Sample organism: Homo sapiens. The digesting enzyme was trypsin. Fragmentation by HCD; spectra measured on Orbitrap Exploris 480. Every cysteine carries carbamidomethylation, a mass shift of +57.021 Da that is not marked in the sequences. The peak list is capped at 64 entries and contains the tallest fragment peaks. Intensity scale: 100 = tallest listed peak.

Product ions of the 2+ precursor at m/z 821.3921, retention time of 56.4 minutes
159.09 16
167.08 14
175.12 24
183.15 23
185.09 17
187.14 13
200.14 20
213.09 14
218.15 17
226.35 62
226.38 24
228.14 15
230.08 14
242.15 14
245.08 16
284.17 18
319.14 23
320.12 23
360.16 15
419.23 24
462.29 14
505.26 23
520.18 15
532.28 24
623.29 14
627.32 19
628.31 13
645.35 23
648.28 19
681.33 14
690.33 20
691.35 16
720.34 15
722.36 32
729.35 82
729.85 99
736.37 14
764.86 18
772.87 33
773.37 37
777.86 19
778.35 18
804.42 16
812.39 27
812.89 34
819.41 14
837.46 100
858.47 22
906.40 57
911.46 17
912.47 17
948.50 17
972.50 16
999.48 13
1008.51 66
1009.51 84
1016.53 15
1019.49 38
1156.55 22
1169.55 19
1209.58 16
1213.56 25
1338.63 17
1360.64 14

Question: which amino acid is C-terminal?
R = arginine.

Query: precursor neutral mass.
1640.770 Da, the result of (m/z minus 1.00728) times 2.

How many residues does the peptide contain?
It has 15 residues.

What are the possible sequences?
  PSPFGHLSEGFSHSR - 99%

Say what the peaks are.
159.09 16 unknown
167.08 14 b2-H2O
175.12 24 y1
183.15 23 unknown
185.09 17 b2
187.14 13 unknown
200.14 20 unknown
213.09 14 unknown
218.15 17 unknown
226.35 62 unknown
226.38 24 unknown
228.14 15 unknown
230.08 14 unknown
242.15 14 unknown
245.08 16 unknown
284.17 18 unknown
319.14 23 unknown
320.12 23 unknown
360.16 15 unknown
419.23 24 unknown
462.29 14 unknown
505.26 23 unknown
520.18 15 unknown
532.28 24 unknown
623.29 14 b6
627.32 19 unknown
628.31 13 unknown
645.35 23 unknown
648.28 19 unknown
681.33 14 unknown
690.33 20 y6
691.35 16 unknown
720.34 15 y13-H2O^2
722.36 32 unknown
729.35 82 y13^2
729.85 99 y13^2 iso1
736.37 14 b7
764.86 18 unknown
772.87 33 y14^2
773.37 37 y14^2 iso1
777.86 19 unknown
778.35 18 unknown
804.42 16 unknown
812.39 27 precursor-H2O^2
812.89 34 precursor-NH3^2
819.41 14 unknown
837.46 100 unknown
858.47 22 unknown
906.40 57 y8
911.46 17 unknown
912.47 17 unknown
948.50 17 unknown
972.50 16 unknown
999.48 13 unknown
1008.51 66 unknown
1009.51 84 unknown
1016.53 15 unknown
1019.49 38 y9
1156.55 22 b11
1169.55 19 unknown
1209.58 16 unknown
1213.56 25 y11
1338.63 17 unknown
1360.64 14 y12